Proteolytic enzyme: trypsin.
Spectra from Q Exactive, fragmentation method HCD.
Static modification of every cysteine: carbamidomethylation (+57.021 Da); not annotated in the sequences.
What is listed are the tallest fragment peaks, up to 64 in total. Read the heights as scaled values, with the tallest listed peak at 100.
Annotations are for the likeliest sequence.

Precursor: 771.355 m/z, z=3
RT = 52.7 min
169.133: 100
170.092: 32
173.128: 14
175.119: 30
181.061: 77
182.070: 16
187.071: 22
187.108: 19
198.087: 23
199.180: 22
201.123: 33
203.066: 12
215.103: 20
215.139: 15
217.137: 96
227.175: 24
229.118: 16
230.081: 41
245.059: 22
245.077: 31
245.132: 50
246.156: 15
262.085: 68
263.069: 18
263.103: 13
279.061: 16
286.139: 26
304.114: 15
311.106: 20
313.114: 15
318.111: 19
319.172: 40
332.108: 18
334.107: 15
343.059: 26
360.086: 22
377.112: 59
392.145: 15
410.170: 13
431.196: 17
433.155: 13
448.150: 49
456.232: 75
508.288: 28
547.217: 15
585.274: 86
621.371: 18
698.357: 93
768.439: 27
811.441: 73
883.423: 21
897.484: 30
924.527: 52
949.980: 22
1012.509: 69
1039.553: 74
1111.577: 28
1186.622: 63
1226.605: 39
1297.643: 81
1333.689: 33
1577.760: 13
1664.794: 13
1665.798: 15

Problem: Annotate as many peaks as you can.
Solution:
y1 +R 175.119
y3 +GS 319.172
y4 +H 456.232
y5 +E 585.274
y6 +I 698.357
y7 +L 811.441
y8 +L 924.527
y9 +D 1039.553
y10 +F 1186.622
y11 +F 1333.689
y13 +DE 1577.760
y14 +S 1664.794
y15^2+ +T 883.423
b2 +NM(ox) 262.085
b3 +D 377.112
b4 +A 448.150
b5 +V 547.217
b2-CH4SO 198.087
b2-NH3 245.059
b3-CH4SO 313.114
b3-NH3 360.086
internal VT-CO 173.128
internal DA 187.071
internal LL-CO 199.180
internal VT 201.123
internal SD 203.066
internal LL 227.175
internal DL 229.118
internal DE 245.077
internal M(ox)D 263.069
internal FD 263.103
internal DAV 286.139
internal TSD 304.114
internal SDE 332.108
internal M(ox)DA 334.107
internal DEF 392.145
internal FFD 410.170
internal TSDE 433.155
y14 isotope 1665.798

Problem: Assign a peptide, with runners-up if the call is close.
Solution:
1) NM(ox)DAVTSDEFFDLLIEHGSR - 99%

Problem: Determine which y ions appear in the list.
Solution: y1, y3, y4, y5, y6, y7, y8, y9, y10, y11, y13, y14 and y15.

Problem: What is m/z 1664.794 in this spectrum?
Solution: The peak at m/z 1664.794 is assigned to y14, which represents the last 14 residues (SDEFFDLLIEHGSR), charge 1+.